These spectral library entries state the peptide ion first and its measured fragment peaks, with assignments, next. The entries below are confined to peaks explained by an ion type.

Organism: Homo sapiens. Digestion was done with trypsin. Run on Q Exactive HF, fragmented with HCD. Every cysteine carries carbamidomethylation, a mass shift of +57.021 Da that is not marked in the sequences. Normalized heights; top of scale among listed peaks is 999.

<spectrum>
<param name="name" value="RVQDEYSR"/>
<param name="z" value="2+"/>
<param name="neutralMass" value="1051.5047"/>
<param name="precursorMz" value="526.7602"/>
<mz_array>102.055 112.087 136.076 157.108 158.092 175.119 245.125 425.212 482.232 499.262 517.754 518.247 554.257 628.298 791.368 797.336 878.396 896.411</mz_array>
<intensity_array>78 148 171 95 134 371 174 129 78 478 107 999 420 206 168 90 112 221</intensity_array>
<assignment>"imm E" "imm R-NH3" "imm Y" "y1-H2O" "y1-NH3" "y1" "y2-NH3" "y3" "b4-NH3" "b4" "precursor-H2O^2" "precursor-NH3^2" "y4" "b5" "b6" "y6" "b7" "y7"</assignment>
</spectrum>
Posterior probability: 0.99